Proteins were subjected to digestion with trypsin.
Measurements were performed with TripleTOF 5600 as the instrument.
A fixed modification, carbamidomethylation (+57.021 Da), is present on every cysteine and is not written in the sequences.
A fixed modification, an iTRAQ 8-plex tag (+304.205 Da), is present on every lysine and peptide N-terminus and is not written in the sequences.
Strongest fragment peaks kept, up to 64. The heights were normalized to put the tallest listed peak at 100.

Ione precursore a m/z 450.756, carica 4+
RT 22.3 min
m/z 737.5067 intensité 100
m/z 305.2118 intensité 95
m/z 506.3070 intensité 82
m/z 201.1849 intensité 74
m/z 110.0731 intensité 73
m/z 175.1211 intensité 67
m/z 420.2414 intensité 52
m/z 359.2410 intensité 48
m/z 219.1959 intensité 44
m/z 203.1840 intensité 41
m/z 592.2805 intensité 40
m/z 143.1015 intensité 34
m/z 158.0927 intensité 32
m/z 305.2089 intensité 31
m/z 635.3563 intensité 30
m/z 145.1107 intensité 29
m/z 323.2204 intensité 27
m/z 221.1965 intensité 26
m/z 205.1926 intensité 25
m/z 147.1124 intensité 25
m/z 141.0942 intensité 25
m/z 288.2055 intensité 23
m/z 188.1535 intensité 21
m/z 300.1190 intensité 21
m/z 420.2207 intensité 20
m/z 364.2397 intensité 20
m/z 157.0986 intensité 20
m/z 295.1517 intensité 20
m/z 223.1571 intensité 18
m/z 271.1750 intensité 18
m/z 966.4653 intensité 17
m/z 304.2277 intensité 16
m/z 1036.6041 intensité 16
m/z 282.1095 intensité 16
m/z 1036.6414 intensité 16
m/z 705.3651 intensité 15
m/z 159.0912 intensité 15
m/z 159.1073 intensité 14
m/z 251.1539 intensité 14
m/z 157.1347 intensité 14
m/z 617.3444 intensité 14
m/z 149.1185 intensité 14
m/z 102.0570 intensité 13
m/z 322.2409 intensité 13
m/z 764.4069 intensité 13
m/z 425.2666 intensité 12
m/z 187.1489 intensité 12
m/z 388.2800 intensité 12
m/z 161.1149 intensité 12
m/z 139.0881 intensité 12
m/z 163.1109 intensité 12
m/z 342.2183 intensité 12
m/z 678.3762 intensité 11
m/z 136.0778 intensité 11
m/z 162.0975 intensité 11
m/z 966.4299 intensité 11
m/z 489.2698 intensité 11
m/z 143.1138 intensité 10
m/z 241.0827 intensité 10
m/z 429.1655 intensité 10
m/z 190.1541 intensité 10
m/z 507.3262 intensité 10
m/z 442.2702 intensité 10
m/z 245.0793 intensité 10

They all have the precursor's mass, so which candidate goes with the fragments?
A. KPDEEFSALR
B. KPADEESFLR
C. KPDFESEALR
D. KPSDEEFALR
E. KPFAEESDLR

D; KPSDEEFALR. Counting the matched b and y ions gives 5 for A, 4 for B, 5 for C, 9 for D and 4 for E.

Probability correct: 99%
Fragment annotation:
y1: 175.1211
y2: 288.2055
y3: 359.2410
y4: 506.3070
y5: 635.3563
y6: 764.4069
y8: 966.4653
b1: 737.5067
b4: 1036.6414
y1-NH3: 158.0927
y2-NH3: 271.1750
y3-NH3: 342.2183
y5-H2O: 617.3444
int(PSD-H2O): 282.1095
int(PSD): 300.1190
int(PSDE): 429.1655
Imm-E: 102.0570